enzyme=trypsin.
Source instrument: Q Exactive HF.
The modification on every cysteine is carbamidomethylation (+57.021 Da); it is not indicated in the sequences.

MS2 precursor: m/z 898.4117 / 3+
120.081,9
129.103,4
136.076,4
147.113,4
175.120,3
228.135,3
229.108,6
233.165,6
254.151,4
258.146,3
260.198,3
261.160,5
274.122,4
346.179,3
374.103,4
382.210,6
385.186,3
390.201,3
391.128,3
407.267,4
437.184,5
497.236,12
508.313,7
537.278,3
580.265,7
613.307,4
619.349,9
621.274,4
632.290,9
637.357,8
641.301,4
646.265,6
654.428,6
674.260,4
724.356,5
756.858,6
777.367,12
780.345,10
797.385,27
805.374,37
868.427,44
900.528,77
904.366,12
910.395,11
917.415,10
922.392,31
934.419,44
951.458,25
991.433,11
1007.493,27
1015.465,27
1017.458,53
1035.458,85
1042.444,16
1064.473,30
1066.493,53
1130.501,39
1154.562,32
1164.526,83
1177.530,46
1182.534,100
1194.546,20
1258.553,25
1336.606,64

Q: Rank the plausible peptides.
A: LFEFMHETFPGVQDM[+15.9949]ACETFLK, probability 0.99

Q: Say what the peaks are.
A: 120.081: F immonium, 129.103: y1-H2O, 147.113: y1, 228.135: int(VQ), 233.165: a2, 254.151: int(PGV), 260.198: y2, 261.160: b2, 346.179: int(TFP), 382.210: int(PGVQ), 390.201: b3, 391.128: int(QDM[+15.9949]), 407.267: y3, 497.236: int(PGVQD), 508.313: y4, 537.278: b4, 619.349: y5-H2O, 621.274: y10-NH3^2, 637.357: y5, 797.385: y6, 805.374: b6, 868.427: y7, 934.419: b7, 951.458: y8-CH4SO, 1015.465: y8, 1017.458: b8-H2O, 1035.458: b8, 1066.493: y9-CH4SO, 1130.501: y9, 1164.526: b9-H2O, 1182.534: b9, 1194.546: y10-CH4SO, 1258.553: y10, 1336.606: b11

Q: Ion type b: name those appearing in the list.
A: b2, b3, b4, b6, b7, b8, b9 and b11.